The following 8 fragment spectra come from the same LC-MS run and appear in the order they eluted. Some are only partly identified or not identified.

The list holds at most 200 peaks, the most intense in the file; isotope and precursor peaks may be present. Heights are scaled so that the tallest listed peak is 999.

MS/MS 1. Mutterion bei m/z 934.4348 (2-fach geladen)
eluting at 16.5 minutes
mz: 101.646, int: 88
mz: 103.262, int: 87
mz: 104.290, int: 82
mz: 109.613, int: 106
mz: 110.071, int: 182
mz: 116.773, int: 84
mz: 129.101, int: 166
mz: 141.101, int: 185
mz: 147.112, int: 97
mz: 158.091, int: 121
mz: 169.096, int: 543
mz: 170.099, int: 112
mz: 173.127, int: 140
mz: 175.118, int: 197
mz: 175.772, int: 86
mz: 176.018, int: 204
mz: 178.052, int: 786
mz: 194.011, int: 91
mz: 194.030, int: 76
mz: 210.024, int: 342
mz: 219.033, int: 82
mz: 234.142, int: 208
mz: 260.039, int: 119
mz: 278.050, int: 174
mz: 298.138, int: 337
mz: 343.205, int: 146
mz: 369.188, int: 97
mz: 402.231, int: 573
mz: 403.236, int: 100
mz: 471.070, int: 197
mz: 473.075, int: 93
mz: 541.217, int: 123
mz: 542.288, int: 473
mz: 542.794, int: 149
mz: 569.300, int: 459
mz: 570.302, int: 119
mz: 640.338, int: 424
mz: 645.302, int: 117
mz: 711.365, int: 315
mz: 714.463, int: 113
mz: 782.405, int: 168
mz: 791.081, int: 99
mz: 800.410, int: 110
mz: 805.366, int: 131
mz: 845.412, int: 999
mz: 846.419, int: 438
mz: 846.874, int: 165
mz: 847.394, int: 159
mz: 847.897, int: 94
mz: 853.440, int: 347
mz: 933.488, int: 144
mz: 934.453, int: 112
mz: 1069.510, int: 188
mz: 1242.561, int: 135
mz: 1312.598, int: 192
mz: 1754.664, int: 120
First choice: VSAPAEAGDSEAAAAPEPAR selected as M+1
Certainty: 90%
Molecular formula: C77H123N23O31; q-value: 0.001
Peaks accounted for: 175.118 (y1+) | 343.205 (y3+) | 569.300 (y5+) | 640.338 (y6+) | 711.365 (y7+) | 782.405 (y8+) | 853.440 (y9+) | 1069.510 (y11+) | 1312.598 (y14+) | 805.366 (y17++) | 158.091 (y1-NH3+) | 169.096 (b2-H2O+) | 298.138 (internal PAE) | 541.217 (internal PAEAGD) | 170.099 (b2-H2O+ iso1) | 570.302 (y5+ iso1)

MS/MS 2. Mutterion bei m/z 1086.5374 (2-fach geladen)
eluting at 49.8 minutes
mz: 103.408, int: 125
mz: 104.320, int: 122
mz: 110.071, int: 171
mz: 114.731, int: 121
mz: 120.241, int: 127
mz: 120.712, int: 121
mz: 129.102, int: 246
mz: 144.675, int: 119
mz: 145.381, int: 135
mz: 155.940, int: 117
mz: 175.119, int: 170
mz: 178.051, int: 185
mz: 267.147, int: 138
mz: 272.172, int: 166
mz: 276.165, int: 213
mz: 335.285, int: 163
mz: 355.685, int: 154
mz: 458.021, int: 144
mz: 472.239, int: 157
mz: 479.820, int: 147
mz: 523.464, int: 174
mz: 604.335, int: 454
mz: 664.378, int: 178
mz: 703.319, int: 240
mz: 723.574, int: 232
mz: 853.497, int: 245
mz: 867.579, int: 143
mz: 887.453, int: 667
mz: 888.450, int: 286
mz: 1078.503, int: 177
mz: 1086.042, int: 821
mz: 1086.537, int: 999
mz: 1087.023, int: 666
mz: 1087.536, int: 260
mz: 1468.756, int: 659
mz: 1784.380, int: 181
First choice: LWKDC(cam)PELELPADAKETR selected as M+1
Certainty: 90%
Molecular formula: C95H151N25O31S; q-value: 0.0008
Peaks accounted for: 175.119 (y1+) | 276.165 (y2+) | 604.335 (y5+) | 887.453 (y8+) | 1468.756 (y13+) | 703.319 (b5+) | 272.172 (a2+) | 1086.042 (precursor++) | 888.450 (y8+ iso1) | 1086.537 (precursor++ iso1)

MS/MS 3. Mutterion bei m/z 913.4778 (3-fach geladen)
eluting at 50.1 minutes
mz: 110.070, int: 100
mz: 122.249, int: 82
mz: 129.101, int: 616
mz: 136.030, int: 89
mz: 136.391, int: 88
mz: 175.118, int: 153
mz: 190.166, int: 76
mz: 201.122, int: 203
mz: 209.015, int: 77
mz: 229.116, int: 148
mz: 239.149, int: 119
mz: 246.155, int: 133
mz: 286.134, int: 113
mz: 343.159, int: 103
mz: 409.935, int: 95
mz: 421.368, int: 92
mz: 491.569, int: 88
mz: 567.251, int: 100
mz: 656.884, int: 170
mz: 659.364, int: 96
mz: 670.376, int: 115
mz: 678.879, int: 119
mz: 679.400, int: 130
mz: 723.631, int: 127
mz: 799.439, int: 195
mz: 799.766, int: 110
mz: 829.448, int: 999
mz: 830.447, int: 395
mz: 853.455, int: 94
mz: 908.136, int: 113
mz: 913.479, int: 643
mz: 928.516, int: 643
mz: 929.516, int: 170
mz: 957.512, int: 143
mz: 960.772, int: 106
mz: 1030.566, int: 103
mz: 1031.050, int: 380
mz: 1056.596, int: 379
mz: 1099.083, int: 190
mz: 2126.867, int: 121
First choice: VENPTHFSVEGIDKQKVGEVAANIR selected as M+1
Certainty: 90%
Molecular formula: C119H193N35O39; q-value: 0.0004
Peaks accounted for: 175.118 (y1+) | 829.448 (y8+) | 928.516 (y9+) | 656.884 (y12++) | 1099.083 (y20++) | 229.116 (b2+) | 343.159 (b3+) | 201.122 (a2+) | 110.070 (Imm-H) | 830.447 (y8+ iso1) | 929.516 (y9+ iso1)

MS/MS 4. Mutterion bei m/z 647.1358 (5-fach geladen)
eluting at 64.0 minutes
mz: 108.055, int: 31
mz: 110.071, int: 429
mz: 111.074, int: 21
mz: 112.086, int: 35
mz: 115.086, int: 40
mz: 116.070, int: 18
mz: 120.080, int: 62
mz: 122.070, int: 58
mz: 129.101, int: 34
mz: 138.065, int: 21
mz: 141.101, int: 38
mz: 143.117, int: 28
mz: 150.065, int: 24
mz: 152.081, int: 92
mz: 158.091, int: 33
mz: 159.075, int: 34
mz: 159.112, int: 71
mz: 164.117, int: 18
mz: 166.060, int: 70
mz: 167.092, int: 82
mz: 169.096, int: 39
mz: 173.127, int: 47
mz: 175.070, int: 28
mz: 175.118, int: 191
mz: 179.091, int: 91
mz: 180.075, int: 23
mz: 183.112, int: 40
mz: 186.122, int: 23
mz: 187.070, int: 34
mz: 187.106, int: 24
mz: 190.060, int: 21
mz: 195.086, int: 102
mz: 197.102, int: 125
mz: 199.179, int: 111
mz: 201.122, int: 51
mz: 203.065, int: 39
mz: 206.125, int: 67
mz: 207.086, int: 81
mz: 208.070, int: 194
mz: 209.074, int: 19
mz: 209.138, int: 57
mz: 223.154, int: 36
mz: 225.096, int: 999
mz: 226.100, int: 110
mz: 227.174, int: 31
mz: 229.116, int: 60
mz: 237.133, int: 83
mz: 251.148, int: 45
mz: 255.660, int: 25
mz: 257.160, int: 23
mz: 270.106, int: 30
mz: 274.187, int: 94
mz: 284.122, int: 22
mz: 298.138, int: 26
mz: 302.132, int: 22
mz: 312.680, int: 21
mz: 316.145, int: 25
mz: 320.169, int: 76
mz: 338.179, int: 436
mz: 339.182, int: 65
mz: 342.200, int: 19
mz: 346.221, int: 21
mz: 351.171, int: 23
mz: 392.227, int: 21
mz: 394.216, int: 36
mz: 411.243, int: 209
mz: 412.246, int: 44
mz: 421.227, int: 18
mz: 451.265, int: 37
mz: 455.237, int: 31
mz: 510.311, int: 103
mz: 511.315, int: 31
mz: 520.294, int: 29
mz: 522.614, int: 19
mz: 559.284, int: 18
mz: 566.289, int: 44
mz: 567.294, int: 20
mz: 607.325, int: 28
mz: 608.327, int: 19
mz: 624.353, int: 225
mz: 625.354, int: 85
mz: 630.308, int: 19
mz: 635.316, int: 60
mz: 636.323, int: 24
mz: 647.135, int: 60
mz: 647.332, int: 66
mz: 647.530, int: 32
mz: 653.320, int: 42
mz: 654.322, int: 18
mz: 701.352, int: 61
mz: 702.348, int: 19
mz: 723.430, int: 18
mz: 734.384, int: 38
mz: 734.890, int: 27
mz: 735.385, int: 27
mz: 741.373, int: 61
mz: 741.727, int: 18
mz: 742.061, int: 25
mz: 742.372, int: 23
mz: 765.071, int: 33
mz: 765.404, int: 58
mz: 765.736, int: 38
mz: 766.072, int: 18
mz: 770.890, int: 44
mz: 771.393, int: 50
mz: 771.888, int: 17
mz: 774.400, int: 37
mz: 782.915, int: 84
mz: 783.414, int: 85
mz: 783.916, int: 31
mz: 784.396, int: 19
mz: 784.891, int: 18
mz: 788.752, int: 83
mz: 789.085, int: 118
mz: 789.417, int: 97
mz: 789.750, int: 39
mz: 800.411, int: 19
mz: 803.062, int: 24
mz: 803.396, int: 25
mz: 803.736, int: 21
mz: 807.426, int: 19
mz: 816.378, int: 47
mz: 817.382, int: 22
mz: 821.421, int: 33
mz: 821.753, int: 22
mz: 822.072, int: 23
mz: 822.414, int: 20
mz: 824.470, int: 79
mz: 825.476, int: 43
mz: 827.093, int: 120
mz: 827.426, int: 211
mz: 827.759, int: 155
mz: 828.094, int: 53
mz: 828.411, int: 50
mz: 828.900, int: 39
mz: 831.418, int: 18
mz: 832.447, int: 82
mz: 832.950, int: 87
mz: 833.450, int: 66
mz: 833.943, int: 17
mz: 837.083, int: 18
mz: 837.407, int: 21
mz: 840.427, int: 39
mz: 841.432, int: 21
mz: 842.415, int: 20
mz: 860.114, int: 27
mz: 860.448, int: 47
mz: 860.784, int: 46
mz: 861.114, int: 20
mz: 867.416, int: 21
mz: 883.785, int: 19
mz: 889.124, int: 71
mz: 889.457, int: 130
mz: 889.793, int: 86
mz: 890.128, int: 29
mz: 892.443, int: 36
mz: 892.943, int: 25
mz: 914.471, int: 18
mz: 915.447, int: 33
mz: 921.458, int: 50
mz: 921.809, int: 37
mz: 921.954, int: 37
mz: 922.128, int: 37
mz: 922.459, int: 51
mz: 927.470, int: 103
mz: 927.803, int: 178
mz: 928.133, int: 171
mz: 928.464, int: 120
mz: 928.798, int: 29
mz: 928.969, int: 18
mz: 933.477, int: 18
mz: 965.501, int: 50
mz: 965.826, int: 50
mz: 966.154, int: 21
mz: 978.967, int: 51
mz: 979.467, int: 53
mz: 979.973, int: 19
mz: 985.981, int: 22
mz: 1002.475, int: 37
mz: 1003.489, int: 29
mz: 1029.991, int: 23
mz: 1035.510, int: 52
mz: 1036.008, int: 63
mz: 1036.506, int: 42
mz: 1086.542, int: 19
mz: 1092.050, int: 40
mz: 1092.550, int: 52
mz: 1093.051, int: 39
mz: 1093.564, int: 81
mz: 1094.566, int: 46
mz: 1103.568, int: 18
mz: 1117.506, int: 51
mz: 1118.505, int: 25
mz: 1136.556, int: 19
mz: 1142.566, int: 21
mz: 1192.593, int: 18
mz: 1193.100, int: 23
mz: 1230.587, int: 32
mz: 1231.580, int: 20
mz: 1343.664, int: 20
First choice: SHLLDSVDAASLRSDVPAFRPGDTVNVHVR selected as M+1
Certainty: 99%
Molecular formula: C139H224N44O45; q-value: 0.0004
Peaks accounted for: 175.118 (y1+) | 274.187 (y2+) | 411.243 (y3+) | 206.125 (y3++) | 510.311 (y4+) | 255.660 (y4++) | 624.353 (y5+) | 312.680 (y5++) | 824.470 (y7+) | 1093.564 (y10+) | 734.384 (y13++) | 782.915 (y14++) | 832.447 (y15++) | 933.477 (y17++) | 765.071 (y21+++) | 788.752 (y22+++) | 827.093 (y23+++) | 860.114 (y24+++) | 889.124 (y25+++) | 927.470 (y26+++) | 225.096 (b2+) | 338.179 (b3+) | 451.265 (b4+) | 566.289 (b5+) | 653.320 (b6+) | 867.416 (b8+) | 803.062 (b23+++) | 158.091 (y1-NH3+) | 257.160 (y2-NH3+) | 394.216 (y3-NH3+) | 607.325 (y5-NH3+) | 774.400 (y14-NH3++) | 207.086 (b2-H2O+) | 320.169 (b3-H2O+) | 635.316 (b6-H2O+) | 197.102 (a2+) | 141.101 (internal PA-CO) | 159.075 (internal AS) | 159.112 (internal SV-CO) | 169.096 (internal PA) | 173.127 (internal SL-CO) | 175.070 (internal DS-CO) | 183.112 (internal SL-H2O) | 187.070 (internal DA) | 187.106 (internal SV) | 199.179 (internal LL-CO) | 201.122 (internal SL) | 203.065 (internal DS) | 209.138 (internal VH-CO) | 223.154 (internal HL-CO) | 227.174 (internal LL) | 229.116 (internal LD) | 237.133 (internal VH) | 251.148 (internal HL) | 270.106 (internal PGD) | 284.122 (internal DSV-H2O) | 302.132 (internal DSV) | 342.200 (internal LLD) | 110.071 (Imm-H) | 112.086 (Imm-R-NH3) | 120.080 (Imm-F) | 111.074 (Imm-H iso1) | 226.100 (b2+ iso1) | 339.182 (b3+ iso1) | 412.246 (y3+ iso1) | 511.315 (y4+ iso1) | 567.294 (b5+ iso1) | 608.327 (y5-NH3+ iso1) | 625.354 (y5+ iso1) | 636.323 (b6-H2O+ iso1) | 654.322 (b6+ iso1) | 734.890 (y13++ iso1) | 735.385 (y13++ iso2) | 765.404 (y21+++ iso1) | 765.736 (y21+++ iso2) | 766.072 (y21+++ iso3) | 783.414 (y14++ iso1) | 783.916 (y14++ iso2) | 789.085 (y22+++ iso1) | 789.417 (y22+++ iso2) | 789.750 (y22+++ iso3) | 803.396 (b23+++ iso1) | 803.736 (b23+++ iso2) | 825.476 (y7+ iso1) | 827.426 (y23+++ iso1) | 827.759 (y23+++ iso2) | 828.094 (y23+++ iso3) | 832.950 (y15++ iso1) | 833.450 (y15++ iso2) | 860.448 (y24+++ iso1) | 860.784 (y24+++ iso2) | 861.114 (y24+++ iso3) | 889.457 (y25+++ iso1) | 889.793 (y25+++ iso2) | 890.128 (y25+++ iso3) | 927.803 (y26+++ iso1) | 928.133 (y26+++ iso2) | 928.464 (y26+++ iso3) | 1094.566 (y10+ iso1)

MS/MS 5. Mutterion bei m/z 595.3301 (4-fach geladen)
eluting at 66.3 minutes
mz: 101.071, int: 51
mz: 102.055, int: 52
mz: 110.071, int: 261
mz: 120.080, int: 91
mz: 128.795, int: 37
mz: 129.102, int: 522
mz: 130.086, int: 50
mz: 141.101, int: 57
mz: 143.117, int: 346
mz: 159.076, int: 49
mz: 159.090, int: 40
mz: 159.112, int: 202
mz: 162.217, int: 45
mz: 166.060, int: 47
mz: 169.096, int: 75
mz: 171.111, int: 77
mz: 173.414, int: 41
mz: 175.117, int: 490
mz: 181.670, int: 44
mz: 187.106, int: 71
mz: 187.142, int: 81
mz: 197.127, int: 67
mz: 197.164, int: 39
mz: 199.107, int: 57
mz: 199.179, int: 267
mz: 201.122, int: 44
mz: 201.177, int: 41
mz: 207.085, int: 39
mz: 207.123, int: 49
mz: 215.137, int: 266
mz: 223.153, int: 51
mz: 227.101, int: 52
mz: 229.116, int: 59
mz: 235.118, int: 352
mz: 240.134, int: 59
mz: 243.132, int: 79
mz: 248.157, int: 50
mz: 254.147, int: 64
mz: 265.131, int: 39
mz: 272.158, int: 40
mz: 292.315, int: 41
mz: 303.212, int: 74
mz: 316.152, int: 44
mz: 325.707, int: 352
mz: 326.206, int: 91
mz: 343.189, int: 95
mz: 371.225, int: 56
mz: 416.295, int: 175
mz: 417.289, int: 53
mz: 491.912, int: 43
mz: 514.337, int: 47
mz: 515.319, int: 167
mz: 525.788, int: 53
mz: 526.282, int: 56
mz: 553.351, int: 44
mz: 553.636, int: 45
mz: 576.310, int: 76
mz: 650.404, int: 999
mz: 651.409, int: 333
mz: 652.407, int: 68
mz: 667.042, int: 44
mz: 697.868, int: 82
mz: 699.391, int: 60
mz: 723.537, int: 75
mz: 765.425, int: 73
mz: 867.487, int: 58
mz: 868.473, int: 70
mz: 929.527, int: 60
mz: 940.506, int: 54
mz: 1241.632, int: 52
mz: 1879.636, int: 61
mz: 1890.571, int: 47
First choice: GTLKIEGVSVELTGLDDPHIKR selected as M+1
Certainty: 99%
Molecular formula: C104H177N29O34; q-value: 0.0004
Peaks accounted for: 175.117 (y1+) | 303.212 (y2+) | 416.295 (y3+) | 553.351 (y4+) | 650.404 (y5+) | 325.707 (y5++) | 765.425 (y6+) | 525.788 (y9++) | 576.310 (y10++) | 868.473 (y16++) | 159.076 (b2+) | 272.158 (b3+) | 699.391 (b7+) | 254.147 (b3-H2O+) | 867.487 (b9-H2O+) | 371.225 (internal KIE) | 102.055 (Imm-E) | 110.071 (Imm-H) | 326.206 (y5++ iso1) | 651.409 (y5+ iso1) | 652.407 (y5+ iso2)

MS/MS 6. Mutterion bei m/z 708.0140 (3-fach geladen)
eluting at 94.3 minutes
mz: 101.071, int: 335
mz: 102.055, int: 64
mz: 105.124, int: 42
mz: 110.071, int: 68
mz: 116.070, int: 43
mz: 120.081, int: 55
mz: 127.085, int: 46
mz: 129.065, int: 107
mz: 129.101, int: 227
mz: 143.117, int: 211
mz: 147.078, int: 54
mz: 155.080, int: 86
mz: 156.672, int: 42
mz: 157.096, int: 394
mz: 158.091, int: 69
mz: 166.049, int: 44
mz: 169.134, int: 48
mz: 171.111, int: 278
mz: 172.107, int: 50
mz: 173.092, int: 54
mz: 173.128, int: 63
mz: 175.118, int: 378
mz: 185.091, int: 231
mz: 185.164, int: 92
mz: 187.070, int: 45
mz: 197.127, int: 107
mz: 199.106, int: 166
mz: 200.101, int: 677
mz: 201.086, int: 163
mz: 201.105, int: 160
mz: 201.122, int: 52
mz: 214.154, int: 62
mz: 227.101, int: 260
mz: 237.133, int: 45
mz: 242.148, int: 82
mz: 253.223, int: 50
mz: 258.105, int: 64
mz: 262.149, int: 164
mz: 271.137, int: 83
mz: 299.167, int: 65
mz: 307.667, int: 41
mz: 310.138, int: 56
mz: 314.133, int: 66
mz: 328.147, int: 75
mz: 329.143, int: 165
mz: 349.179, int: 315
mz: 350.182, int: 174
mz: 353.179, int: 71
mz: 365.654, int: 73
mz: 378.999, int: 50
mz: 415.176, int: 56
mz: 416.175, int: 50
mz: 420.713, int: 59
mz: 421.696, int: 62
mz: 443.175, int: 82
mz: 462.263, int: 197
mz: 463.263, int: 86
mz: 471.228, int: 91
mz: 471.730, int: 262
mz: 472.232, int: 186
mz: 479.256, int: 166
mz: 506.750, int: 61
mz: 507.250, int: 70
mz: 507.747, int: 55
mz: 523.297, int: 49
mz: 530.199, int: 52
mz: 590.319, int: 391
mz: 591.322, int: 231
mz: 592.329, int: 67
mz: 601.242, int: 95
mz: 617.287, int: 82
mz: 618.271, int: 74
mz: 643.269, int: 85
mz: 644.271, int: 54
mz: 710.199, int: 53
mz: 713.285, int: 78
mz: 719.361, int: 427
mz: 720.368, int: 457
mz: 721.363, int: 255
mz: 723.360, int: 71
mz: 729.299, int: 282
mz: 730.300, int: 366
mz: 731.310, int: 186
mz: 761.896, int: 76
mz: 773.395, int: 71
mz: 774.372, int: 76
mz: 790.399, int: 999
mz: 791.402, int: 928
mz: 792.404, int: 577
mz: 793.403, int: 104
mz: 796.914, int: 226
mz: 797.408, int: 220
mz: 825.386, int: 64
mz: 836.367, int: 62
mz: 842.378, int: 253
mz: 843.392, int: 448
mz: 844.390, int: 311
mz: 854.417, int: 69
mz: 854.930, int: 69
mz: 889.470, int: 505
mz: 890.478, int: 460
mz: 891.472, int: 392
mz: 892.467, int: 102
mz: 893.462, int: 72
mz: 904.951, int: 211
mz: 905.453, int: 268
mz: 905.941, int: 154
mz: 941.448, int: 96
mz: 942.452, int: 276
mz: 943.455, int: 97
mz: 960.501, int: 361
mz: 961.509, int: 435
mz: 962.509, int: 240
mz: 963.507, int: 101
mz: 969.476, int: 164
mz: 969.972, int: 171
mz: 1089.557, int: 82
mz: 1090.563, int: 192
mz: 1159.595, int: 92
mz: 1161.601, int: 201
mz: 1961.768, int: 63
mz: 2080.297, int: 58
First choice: none found

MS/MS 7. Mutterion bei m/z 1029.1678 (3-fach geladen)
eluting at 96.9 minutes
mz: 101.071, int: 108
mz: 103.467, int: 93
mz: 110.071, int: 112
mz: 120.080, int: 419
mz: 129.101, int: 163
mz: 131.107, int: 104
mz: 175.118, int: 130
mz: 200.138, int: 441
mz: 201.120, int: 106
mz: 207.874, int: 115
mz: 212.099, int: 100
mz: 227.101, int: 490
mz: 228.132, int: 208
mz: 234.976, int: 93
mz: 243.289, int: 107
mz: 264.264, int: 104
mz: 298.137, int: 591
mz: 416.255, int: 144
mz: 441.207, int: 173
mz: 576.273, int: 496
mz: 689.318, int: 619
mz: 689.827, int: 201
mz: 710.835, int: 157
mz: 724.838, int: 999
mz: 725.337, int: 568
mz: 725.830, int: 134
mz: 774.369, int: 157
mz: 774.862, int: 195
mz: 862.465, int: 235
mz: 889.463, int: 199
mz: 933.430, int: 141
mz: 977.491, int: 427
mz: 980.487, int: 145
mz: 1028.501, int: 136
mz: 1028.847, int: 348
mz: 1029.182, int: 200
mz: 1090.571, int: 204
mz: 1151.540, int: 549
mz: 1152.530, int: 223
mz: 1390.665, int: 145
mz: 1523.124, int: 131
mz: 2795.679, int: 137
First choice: DLRTEHEVGNPEAVFNGEIDGFLEAGIR selected as M+1
Certainty: 90%
Molecular formula: C134H206N38O46; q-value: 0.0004
Peaks accounted for: 175.118 (y1+) | 416.255 (y4+) | 862.465 (y8+) | 977.491 (y9+) | 1090.571 (y10+) | 441.207 (b7++) | 980.487 (b8+) | 1151.540 (b10+) | 576.273 (b10++) | 689.318 (b12++) | 724.838 (b13++) | 774.369 (b14++) | 933.430 (b17++) | 1390.665 (b26-NH3++) | 201.120 (a2+) | 227.101 (internal PE) | 298.137 (internal PEA) | 110.071 (Imm-H) | 120.080 (Imm-F) | 725.337 (b13++ iso1)

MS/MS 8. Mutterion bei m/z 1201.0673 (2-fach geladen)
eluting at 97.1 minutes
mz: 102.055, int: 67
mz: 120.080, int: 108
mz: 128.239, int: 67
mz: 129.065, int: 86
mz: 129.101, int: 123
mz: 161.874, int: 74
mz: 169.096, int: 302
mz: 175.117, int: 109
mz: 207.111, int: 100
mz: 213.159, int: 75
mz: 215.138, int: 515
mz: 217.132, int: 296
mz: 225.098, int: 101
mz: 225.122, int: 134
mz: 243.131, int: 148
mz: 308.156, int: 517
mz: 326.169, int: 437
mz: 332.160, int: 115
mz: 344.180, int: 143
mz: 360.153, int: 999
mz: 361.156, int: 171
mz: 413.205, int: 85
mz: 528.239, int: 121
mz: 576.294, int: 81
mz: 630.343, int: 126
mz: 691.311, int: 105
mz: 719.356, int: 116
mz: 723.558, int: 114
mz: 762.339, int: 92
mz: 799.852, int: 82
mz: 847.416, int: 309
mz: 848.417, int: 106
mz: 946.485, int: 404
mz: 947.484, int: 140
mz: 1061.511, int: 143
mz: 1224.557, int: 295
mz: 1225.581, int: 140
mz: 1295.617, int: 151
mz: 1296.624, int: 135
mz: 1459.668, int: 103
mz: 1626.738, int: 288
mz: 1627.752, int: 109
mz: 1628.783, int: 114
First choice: EITAPFDPAYAYDVGAWNIMR selected as M+1
Certainty: 90%
Molecular formula: C111H158N26O32S; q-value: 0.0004
Peaks accounted for: 175.117 (y1+) | 719.356 (y5+) | 847.416 (y7+) | 946.485 (y8+) | 1061.511 (y9+) | 1224.557 (y10+) | 1295.617 (y11+) | 1626.738 (y14+) | 243.131 (b2+) | 344.180 (b3+) | 225.122 (b2-H2O+) | 326.169 (b3-H2O+) | 102.055 (a1+) | 215.138 (a2+) | 332.160 (internal PAY) | 360.153 (internal PFD) | 528.239 (internal PFDPA) | 120.080 (Imm-F) | 361.156 (internal PFD iso1) | 848.417 (y7+ iso1) | 947.484 (y8+ iso1) | 1296.624 (y11+ iso1) | 1627.752 (y14+ iso1)

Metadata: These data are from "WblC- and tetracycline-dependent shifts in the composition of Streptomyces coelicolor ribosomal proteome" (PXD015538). Sample from Streptomyces coelicolor A3(2). YEME cultures treated with 0.25 µg/ml tetracycline for 2 h; 70S ribosomes purified by sucrose gradient, urea denatured, reduced, alkylated, trypsin digested, C18 cleaned; nanoLC C18 100 min gradient, Q Exactive HCD, label-free quantification in MaxQuant. Sample details: strain: A3(2); material: 70S ribosome fraction; genotype: wild type; treatment: untreated. For digestion, trypsin was used. MS instrument: Q Exactive | fragmentation: HCD.